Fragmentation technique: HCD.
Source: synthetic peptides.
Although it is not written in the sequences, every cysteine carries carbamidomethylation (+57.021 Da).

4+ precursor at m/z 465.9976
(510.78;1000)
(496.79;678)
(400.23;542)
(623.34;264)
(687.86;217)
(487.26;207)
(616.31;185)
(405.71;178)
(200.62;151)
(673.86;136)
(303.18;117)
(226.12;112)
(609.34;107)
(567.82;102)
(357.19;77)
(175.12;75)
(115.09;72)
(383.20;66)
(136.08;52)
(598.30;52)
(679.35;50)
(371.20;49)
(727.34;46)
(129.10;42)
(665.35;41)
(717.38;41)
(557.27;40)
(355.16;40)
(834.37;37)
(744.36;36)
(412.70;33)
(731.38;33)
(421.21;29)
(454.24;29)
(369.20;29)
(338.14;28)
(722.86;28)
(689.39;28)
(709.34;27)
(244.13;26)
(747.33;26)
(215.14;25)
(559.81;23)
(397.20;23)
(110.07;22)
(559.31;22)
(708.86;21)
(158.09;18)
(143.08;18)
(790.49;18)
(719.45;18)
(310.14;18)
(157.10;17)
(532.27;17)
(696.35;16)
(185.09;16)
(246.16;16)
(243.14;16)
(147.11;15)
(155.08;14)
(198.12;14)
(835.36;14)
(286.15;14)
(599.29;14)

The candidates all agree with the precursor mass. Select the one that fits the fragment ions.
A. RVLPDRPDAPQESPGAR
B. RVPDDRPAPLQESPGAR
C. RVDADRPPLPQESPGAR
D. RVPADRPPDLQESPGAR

Chosen: C (RVDADRPPLPQESPGAR).

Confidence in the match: 99%
Peak annotations: 155.08 = internal PG; 157.10 = internal SP-CO; 158.09 = y1-NH3; 175.12 = y1; 185.09 = internal SP; 198.12 = internal PQ-CO; 200.62 = y4^2+; 226.12 = internal PQ; 244.13 = y5^2+; 246.16 = y2; 286.15 = y3-NH3; 303.18 = y3; 355.16 = internal PQE; 357.19 = b6^2+; 371.20 = b3; 383.20 = y4-NH3; 397.20 = b7-NH3^2+; 400.23 = y4; 405.71 = b7^2+; 412.70 = y8-NH3^2+; 421.21 = y8^2+; 454.24 = b8^2+; 487.26 = y5; 510.78 = b9^2+; 557.27 = b5; 559.31 = b10^2+; 559.81 = b10^2+ iso1; 598.30 = y6-H2O; 616.31 = y6; 623.34 = b11^2+; 679.35 = b12-NH3^2+; 687.86 = b12^2+; 696.35 = b6-NH3; 722.86 = b13-NH3^2+; 727.34 = y7-NH3; 731.38 = b13^2+; 744.36 = y7